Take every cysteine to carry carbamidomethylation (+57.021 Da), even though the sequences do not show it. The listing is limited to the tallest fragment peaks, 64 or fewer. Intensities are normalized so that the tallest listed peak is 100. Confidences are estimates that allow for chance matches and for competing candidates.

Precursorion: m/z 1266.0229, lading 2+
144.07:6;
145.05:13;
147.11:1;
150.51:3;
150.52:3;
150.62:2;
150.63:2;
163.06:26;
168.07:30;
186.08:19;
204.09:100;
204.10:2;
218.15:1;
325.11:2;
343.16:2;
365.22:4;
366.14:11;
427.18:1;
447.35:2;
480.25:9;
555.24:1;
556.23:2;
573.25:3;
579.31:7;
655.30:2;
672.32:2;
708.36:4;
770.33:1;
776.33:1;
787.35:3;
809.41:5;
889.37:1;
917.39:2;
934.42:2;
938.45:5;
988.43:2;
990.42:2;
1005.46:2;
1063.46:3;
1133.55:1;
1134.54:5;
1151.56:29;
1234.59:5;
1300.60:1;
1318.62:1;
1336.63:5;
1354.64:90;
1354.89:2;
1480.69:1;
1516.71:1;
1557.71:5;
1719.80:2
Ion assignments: 147.11 is y1 +K, 218.15 is y2 +A, 365.22 is y3 +F, 480.25 is y4 +D, 579.31 is y5 +V, 708.36 is y6 +E, 809.41 is y7 +T, 938.45 is y8 +E, 343.16 is b3 +VNE, 573.25 is b5 +TE, 672.32 is b6 +V, 787.35 is b7 +D, 934.42 is b8 +F, 1005.46 is b9 +A, 427.18 is b4-NH3, 555.24 is b5-H2O, 556.23 is b5-NH3, 655.30 is b6-NH3, 917.39 is b8-NH3, 988.43 is b9-NH3, 144.07 is HexNAc fragment oxonium, 168.07 is HexNAc-2H2O oxonium, 186.08 is HexNAc-H2O oxonium, 204.09 is HexNAc oxonium, 366.14 is HexHexNAc oxonium, 1151.56 is Y0, 1354.64 is Y1, 1557.71 is Y2
Peptide call: VN(+1378.48)ETEVDFAK via the M+1 peak
Conf.: 0.90
Mods: an N-glycan of composition HexNAc2Hex6 on N2 | Share of listed intensity explained: 80% | Source protein: Cellular repressor of E1A stimulateds 1 (CREG1, F6XUV6) | Precursor neutral mass: 2530.031 Da (M+1 peak)

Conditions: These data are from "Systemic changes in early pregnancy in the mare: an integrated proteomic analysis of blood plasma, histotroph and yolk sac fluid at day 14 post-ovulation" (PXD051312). The sample analysed here came from Equus caballus. Protease: trypsin. MS/MS fragmentation: HCD.